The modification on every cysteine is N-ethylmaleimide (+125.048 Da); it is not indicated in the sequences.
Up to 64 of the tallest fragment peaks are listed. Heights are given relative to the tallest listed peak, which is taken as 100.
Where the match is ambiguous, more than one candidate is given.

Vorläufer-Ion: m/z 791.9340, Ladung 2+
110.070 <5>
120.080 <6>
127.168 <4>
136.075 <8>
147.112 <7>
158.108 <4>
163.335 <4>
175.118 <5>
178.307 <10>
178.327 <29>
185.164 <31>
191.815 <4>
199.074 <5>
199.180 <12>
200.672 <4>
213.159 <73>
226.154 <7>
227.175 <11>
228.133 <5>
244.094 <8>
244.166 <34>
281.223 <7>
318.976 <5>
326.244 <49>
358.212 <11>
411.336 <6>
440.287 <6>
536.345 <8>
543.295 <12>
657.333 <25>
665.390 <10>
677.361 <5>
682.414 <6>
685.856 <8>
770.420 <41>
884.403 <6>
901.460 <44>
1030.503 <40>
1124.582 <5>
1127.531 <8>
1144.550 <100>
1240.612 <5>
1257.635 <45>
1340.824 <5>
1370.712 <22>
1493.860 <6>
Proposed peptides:
1. VLLLNEMLNNANPK - 99%
Chemical formula: C69H119N19O21S; Backbone bonds with an ion: 11 of 13; Measured neutral mass: 1581.853 Da; Order taken from the database: V1-L2, N10-A11
Annotated peaks: 147.112 [y1], 244.166 [y2], 358.212 [y3], 543.295 [y5], 657.333 [y6], 770.420 [y7], 901.460 [y8], 1030.503 [y9], 1144.550 [y10], 1257.635 [y11], 1370.712 [y12], 685.856 [y12^2], 213.159 [b2], 326.244 [b3], 682.414 [b6], 226.154 [y2-H2O], 1127.531 [y10-NH3], 1240.612 [y11-NH3], 536.345 [b5-NH3], 665.390 [b6-NH3], 185.164 [a2], 199.180 [internal LL-CO], 227.175 [internal LL], 228.133 [internal LN], 244.094 [internal NE]

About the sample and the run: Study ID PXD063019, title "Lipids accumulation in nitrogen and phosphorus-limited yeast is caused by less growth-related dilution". Species listed for the study: Yarrowia lipolytica and Rhodotorula toruloides. Sample conditions: strain: IFO0880; material: cells; method: label-free data-dependent acquisition, Orbitrap Fusion Lumos. Peptides were produced with trypsin as the protease. The experiment used HCD for fragmentation.